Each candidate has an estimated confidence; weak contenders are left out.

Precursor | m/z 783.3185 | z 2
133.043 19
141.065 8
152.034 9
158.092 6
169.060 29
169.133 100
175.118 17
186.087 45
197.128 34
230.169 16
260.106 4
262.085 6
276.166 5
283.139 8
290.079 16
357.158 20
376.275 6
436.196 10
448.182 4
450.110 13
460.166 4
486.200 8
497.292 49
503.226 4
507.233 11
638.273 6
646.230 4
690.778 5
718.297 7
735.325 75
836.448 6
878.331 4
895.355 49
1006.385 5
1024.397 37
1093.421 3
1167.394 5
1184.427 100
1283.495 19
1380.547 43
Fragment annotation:
133.043	C(cam) immonium
158.092	a2
169.060	b2-NH3
169.133	int(PV-CO)
175.118	y1
186.087	b2
197.128	int(PV)
260.106	int(VC[Carbamidomethyl])
262.085	int(C[Carbamidomethyl]T)
276.166	y2
283.139	b3
290.079	int(C[Carbamidomethyl]E)
357.158	int(PVC[Carbamidomethyl])
436.196	y3
448.182	y7++
450.110	int(C[Carbamidomethyl]EC[Carbamidomethyl])
460.166	int(C[Carbamidomethyl]PMA)
486.200	int(PVC[Carbamidomethyl]E)
507.233	y4
638.273	y5
646.230	int(PVC[Carbamidomethyl]EC[Carbamidomethyl])
690.778	y11++
718.297	y6-NH3
735.325	y6
878.331	y7-NH3
895.355	y7
1006.385	y8-H2O
1024.397	y8
1167.394	y9-NH3
1184.427	y9
1283.495	y10
1380.547	y11
Peptide call: GQPVC[Carbamidomethyl]EC[Carbamidomethyl]PMAC[Carbamidomethyl]TR
Reliability: 0.99
Modified residues: carbamidomethylation on C5, carbamidomethylation on C7 and carbamidomethylation on C11
Calculated monoisotopic mass: 1564.6255 Da
Error: -1.9 ppm
Bond coverage: 11 of 12
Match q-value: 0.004
From protein: Kazal-like domain-containing protein (NEMVEDRAFT_v1g9249, A7TB37)
Location: 1-13
Observed mass: 1564.622 Da
Order not shown by the fragments: G1-Q2

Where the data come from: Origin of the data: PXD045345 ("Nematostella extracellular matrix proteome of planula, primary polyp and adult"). Source organism: Nematostella vectensis. Protease for the digest: trypsin. Measurements were performed with Q Exactive as the instrument.